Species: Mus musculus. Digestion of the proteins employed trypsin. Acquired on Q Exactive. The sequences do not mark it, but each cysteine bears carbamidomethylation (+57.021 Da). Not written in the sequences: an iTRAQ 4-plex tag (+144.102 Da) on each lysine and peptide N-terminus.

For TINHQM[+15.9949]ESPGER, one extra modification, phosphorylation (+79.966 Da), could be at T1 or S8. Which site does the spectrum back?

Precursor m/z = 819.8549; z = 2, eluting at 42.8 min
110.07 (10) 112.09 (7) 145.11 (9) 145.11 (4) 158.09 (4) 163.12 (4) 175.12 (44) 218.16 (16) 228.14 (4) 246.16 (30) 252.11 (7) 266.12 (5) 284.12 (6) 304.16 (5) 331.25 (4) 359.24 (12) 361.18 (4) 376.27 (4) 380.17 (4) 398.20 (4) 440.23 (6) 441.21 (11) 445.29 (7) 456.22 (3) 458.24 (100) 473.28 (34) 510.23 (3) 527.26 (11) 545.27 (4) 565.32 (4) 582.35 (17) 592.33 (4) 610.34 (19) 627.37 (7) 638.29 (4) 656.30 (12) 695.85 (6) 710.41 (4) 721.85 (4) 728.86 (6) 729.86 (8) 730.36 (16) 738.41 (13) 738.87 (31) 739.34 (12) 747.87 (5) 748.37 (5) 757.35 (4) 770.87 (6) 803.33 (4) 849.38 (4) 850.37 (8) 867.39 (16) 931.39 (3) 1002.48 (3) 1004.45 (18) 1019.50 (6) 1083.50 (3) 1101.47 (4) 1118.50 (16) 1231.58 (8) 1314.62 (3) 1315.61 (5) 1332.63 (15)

S8 is the site: TINHQM[+15.9949]ES[+79.9663]PGER. The site that agrees with b1 at 246.16, b3 at 473.28 and b4 at 610.34 is S8 and not T1.

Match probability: 99%
Peak assignments:
mz,ion
110.07,H immonium
112.09,R-NH3 immonium
145.11,cleaved tag
158.09,y1-NH3
175.12,y1
218.16,a1
246.16,b1
252.11,internal NH
266.12,internal HQ
284.12,internal PGE
304.16,y2
331.25,a2
359.24,b2
361.18,y3
380.17,internal NHQ
440.23,y4-H2O
441.21,y4-NH3
445.29,a3
458.24,y4
473.28,b3
527.26,y5-H3PO4
582.35,a4
592.33,b4-H2O
610.34,b4
656.30,y6-H3PO4
710.41,a5
738.41,b5
770.87,p-H3PO4 2+
803.33,y7-H3PO4
931.39,y8-H3PO4
1083.50,b8-H3PO4